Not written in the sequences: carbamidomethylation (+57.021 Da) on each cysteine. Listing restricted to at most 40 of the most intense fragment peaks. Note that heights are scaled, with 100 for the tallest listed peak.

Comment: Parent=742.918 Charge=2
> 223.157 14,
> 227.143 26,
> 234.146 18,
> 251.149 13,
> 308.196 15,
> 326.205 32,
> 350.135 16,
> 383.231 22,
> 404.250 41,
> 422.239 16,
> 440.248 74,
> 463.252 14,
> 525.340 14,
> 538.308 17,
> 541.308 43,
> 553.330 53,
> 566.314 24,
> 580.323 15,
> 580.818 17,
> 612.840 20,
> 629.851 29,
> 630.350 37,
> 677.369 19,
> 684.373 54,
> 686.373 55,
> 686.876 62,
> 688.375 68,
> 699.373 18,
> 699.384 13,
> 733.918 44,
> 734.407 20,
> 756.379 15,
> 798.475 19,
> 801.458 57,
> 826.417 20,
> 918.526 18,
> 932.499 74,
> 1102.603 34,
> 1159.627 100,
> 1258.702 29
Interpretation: [Delta:H(2)C(2)]-ISVGGLMLFHGISK
Probability: 60%
Next best: none in contention
Observed mass: 1483.821 Da
Ions assigned: {"y2": 234.146, "y4": 404.250, "y5": 541.308, "y6": 688.375, "y7": 801.458, "y8": 932.499, "y10": 1102.603, "y11": 1159.627, "y11^2": 580.323, "y12": 1258.702, "y12^2": 629.851, "b3": 326.205, "b4": 383.231, "b5": 440.248, "b6": 553.330, "b7": 684.373, "b3-18": 308.196, "b5-18": 422.239, "a6": 525.340, "parent-18^2": 733.918, "parent-17^2": 734.407, "y12^2 iso1": 630.350}

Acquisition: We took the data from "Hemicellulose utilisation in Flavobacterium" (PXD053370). Sample: Flavobacterium sp. F52. Sample conditions: strain: DSM2064 (UW101); material: whole cells; medium: minimal A medium with glucose. Proteins were subjected to digestion with trypsin. Spectrometer: Orbitrap Fusion.